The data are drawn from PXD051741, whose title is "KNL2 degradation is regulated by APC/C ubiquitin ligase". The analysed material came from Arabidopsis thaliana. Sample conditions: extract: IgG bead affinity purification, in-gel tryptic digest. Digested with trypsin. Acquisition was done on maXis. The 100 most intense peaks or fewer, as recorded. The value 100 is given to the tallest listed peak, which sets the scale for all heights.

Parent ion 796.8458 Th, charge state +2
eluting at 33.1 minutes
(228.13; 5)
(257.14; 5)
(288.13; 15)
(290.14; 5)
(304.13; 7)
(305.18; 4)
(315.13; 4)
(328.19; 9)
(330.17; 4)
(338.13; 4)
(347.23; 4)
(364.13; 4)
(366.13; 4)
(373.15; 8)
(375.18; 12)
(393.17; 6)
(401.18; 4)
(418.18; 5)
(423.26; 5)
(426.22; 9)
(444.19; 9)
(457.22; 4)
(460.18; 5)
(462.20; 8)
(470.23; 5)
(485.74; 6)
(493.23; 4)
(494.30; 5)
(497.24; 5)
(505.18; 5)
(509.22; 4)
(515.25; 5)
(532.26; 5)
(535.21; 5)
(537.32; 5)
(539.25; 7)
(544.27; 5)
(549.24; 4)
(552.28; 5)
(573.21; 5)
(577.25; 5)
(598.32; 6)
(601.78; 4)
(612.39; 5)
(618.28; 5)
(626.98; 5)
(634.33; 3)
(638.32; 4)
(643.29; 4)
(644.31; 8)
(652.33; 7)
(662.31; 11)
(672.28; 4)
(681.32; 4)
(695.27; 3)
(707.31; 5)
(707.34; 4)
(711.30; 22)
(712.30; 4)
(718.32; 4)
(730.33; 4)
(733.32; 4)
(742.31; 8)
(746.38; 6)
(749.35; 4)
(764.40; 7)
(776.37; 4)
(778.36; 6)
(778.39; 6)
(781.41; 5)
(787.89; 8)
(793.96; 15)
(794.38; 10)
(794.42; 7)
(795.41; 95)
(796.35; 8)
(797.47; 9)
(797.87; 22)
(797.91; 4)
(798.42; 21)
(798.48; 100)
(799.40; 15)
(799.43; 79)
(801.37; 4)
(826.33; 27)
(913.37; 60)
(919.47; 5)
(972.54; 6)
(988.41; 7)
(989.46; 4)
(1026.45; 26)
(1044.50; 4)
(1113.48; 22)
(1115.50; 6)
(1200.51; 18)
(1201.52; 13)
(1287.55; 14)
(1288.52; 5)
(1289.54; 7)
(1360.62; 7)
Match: ASFSSSLSDGDNSYR - 0.99
Modifications: none | Chemical formula: C65H97N19O28 | Precursor mass error: +1.3 ppm | Bonds covered: 8 of 14 | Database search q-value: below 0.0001 | Order taken from the database: A1-F3, G10-D11, N12-R15
Fragment assignments:
m/z 288.13: b(3)-H2O
m/z 393.17: b(4)
m/z 462.20: b(5)-H2O
m/z 539.25: y(4)
m/z 549.24: b(6)-H2O
m/z 662.31: b(7)-H2O
m/z 711.30: y(6)
m/z 712.30: y(6) iso1
m/z 749.35: b(8)-H2O
m/z 826.33: y(7)
m/z 913.37: y(8)
m/z 1026.45: y(9)
m/z 1113.48: y(10)
m/z 1200.51: y(11)
m/z 1201.52: y(11) iso1
m/z 1287.55: y(12)